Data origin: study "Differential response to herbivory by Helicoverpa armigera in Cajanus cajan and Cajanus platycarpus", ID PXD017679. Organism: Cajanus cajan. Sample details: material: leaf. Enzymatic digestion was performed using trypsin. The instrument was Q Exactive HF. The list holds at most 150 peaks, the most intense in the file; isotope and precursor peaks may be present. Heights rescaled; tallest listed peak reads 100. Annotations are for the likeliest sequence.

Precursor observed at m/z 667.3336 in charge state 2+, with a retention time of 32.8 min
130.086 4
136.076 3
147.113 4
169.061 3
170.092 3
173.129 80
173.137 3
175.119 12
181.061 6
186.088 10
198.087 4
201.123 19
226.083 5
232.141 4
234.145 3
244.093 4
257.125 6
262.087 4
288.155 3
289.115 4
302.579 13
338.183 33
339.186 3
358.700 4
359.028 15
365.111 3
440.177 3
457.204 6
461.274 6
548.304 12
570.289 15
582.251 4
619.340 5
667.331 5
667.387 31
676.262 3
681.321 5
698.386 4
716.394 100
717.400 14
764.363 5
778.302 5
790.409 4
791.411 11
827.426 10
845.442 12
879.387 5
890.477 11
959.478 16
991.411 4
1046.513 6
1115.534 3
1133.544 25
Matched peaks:
  147.113 y1
  461.274 y4
  548.304 y5
  619.340 y6
  716.394 y7
  358.700 y7^2+
  845.442 y8
  959.478 y9
  1046.513 y10
  1133.544 y11
  201.123 b2
  288.155 b3
  130.086 y1-17
  698.386 y7-18
  827.426 y8-18
  1115.534 y11-18
  173.129 a2
  667.331 p^2+
  226.083 internal NE-18
  244.093 internal NE
  289.115 internal SSN
  457.204 internal PASSN
  570.289 internal PASSNI
  717.400 y7 iso1
Peptide candidates:
1. SLSSNEPASSNIK 0.99
Modifications: none; Theoretical neutral mass: 1332.6521 Da; Mass error: +0.4 ppm; Cleavages seen: 9 of 12; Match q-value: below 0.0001; Source protein: Ras-related protein RABA2a (KK1_017792, A0A151T882); Location: 181-193; Taxon: Cajanus cajan; Order not shown by the fragments: S1-L2, S10-I12